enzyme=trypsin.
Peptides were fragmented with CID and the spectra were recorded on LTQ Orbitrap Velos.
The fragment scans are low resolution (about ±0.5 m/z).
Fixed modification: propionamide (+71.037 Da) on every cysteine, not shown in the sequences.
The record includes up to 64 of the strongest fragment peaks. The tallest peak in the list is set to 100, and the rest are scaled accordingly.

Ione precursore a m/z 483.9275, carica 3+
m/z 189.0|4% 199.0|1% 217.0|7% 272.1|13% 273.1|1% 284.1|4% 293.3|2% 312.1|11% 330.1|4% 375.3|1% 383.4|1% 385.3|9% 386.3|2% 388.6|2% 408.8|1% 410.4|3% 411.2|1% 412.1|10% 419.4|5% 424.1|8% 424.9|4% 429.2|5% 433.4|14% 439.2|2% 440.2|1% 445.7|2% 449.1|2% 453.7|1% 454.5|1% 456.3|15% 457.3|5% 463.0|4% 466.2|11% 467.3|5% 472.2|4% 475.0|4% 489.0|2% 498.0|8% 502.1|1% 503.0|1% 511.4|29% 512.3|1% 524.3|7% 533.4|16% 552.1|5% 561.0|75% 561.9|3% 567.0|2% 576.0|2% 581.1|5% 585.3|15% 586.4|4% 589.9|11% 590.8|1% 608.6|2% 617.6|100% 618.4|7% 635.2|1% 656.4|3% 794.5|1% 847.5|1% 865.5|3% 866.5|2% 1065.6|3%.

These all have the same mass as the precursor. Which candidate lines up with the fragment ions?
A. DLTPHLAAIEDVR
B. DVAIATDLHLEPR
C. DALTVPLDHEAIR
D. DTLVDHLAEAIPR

Best fit: D
The b and y ions that match come to 5 for A, 4 for B, 1 for C and 20 for D.

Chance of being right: 99%
What each peak is: 189.0 [a2+]; 217.0 [b2+]; 272.1 [y2+]; 312.1 [b3-H2O+]; 330.1 [b3+]; 385.3 [y3+]; 386.3 [y3+ isotope]; 412.1 [y11+++]; 429.2 [b4+]; 433.4 [b8++]; 456.3 [y4+]; 457.3 [y4+ isotope]; 498.0 [b9++]; 511.4 [y9++]; 524.3 [b10-H2O++]; 533.4 [b10++]; 561.0 [y10++]; 585.3 [y5+]; 586.4 [y5+ isotope]; 589.9 [b11++]; 617.6 [y11++]; 656.4 [y6+]; 865.5 [b8+]; 866.5 [b8+ isotope]; 1065.6 [b10+]